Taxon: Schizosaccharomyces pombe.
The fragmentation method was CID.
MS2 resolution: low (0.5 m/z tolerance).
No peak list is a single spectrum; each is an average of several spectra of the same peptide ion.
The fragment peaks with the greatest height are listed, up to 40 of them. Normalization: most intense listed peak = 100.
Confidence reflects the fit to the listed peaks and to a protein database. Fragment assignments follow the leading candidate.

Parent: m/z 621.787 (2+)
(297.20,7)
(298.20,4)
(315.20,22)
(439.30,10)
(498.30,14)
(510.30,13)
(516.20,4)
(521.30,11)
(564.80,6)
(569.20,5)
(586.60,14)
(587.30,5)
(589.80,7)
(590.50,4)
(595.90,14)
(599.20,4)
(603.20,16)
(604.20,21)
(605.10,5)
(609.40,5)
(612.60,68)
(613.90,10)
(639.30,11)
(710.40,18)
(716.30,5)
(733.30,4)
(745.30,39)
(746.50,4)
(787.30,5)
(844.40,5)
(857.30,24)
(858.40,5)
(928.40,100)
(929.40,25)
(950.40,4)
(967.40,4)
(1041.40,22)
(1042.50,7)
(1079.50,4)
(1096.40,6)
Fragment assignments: 297.20 (b3-H2O); 315.20 (b3); 439.30 (y3); 510.30 (y4); 516.20 (b5-NH3); 521.30 (y9(2+)); 564.80 (y10(2+)); 587.30 (b6-NH3); 604.20 (b6); 605.10 (b6 isotope); 612.60 (precursor-H2O(2+)); 639.30 (y5); 710.40 (y6); 716.30 (b7-NH3); 733.30 (b7); 787.30 (b8-NH3); 857.30 (y7); 858.40 (y7 isotope); 928.40 (y8); 929.40 (y8 isotope); 950.40 (b9-NH3); 967.40 (b9); 1041.40 (y9); 1042.50 (y9 isotope); 1079.50 (b10-NH3); 1096.40 (b10)
Candidate: NSIAM(ox)AEAYEK, high, 99%
PTMs: oxidation on M5; Cleavages seen: 10 of 10; Protein: Nucleolar protein 56 (nop56, O94514); Order not fixed by the main ion series: none